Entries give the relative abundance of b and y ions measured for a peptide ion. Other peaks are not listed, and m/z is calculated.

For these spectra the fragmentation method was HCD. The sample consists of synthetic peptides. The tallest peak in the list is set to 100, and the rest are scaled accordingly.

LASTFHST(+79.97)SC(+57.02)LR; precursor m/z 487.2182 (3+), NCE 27
175.12 <5.0> = y1
185.13 <24.0> = b2
288.20 <2.0> = y2
448.23 <3.0> = y3
470.69 <20.0> = y7++
535.27 <13.0> = y4
544.22 <17.0> = y8++
594.75 <9.0> = y9++
638.26 <100.0> = y10++
643.27 <3.0> = b11++
673.78 <70.0> = y11++
803.31 <10.0> = y6
940.37 <7.0> = y7
1087.44 <3.0> = y8

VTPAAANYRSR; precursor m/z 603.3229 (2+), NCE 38
175.12 <6.0> = y1
201.12 <8.0> = b2
262.15 <3.0> = y2
383.70 <1.0> = y6++
419.22 <3.0> = y7++
454.74 <3.0> = y8++
503.26 <100.0> = y9++
553.79 <14.0> = y10++
581.32 <8.0> = y4
695.36 <3.0> = y5
766.40 <5.0> = y6
837.43 <7.0> = y7
908.47 <5.0> = y8
1005.52 <15.0> = y9

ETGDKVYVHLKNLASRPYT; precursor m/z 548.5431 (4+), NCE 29
120.07 <22.8> = y1
231.10 <5.3> = b2
380.18 <5.3> = y3
404.22 <3.5> = y7++
433.91 <10.5> = y11+++
499.94 <1.8> = b13+++
515.25 <3.5> = b9++
521.29 <3.5> = y13+++
525.29 <5.3> = y9++
536.28 <7.0> = y4
571.80 <3.5> = b10++
581.83 <8.8> = y10++
597.01 <5.3> = y15+++
623.31 <100.0> = y5
630.31 <3.5> = b6
635.35 <3.5> = y16+++
635.84 <3.5> = b11++
650.36 <24.6> = y11++
654.36 <29.8> = y17+++
688.04 <14.0> = y18+++
691.37 <10.5> = b18+++
692.86 <3.5> = b12++
694.35 <43.8> = y6
699.90 <10.5> = y12++
749.41 <1.8> = b13++
781.43 <7.0> = y13++
793.37 <1.8> = b7
807.44 <7.0> = y7
830.96 <5.3> = y14++
921.48 <5.3> = y8
1049.57 <1.8> = y9